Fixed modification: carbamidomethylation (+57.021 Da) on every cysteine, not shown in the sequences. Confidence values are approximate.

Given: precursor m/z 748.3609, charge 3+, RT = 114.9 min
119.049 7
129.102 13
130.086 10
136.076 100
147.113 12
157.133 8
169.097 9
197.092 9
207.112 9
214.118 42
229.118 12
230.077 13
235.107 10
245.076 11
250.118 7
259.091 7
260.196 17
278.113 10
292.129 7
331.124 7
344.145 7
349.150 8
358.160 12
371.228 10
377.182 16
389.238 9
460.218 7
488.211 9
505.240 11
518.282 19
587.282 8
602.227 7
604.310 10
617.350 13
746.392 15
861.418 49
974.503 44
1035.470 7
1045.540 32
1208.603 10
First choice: VNYAGVTTNN(deam)YALDEVEELK
Match confidence: low
Could also be: VNYAGVTTN(deam)NYALDEVEELK (low)
Protein: Photosystem I reaction center subunit IV (D9Q98_003953, A0A9D4TRA9) | Measured neutral mass: 2242.061 Da
What each peak is for the leading candidate: 147.11 = y1, 260.20 = y2, 389.24 = y3, 518.28 = y4, 617.35 = y5, 746.39 = y6, 861.42 = y7, 974.50 = y8, 1045.54 = y9, 1208.60 = y10, 214.12 = b2, 377.18 = b3, 505.24 = b5, 604.31 = b6, 1035.47 = b10, 129.10 = y1-H2O, 130.09 = y1-NH3, 371.23 = y3-H2O, 197.09 = b2-NH3, 488.21 = b5-NH3, 587.28 = b6-NH3, 207.11 = internal YA-CO, 229.12 = internal LD, 230.08 = internal NN(deam), 235.11 = internal YA, 245.08 = internal DE, 250.12 = internal NY-CO, 259.09 = internal EE, 278.11 = internal NY, 292.13 = internal YAG, 331.12 = internal TNN(deam), 344.15 = internal DEV, 349.15 = internal NYA, 358.16 = internal LDE, 136.08 = immonium Y

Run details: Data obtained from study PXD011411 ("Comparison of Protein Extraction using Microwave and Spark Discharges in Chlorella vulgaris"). The sample comes from Chlorella vulgaris. The study compares protein extraction from the green alga Chlorella vulgaris by classical microwave treatment and by a self-developed spark discharge (plasma), and looks at protein modifications to judge which method is gentler. Proteins were recovered from the supernatant and the pellet, processed either directly after treatment or after 2 h incubation on ice. Conditions of this sample: material: whole cells; treatment: spark discharge; extract: pellet; time: directly processed. Proteolysis: trypsin. Instrument: Q Exactive; fragmentation: HCD.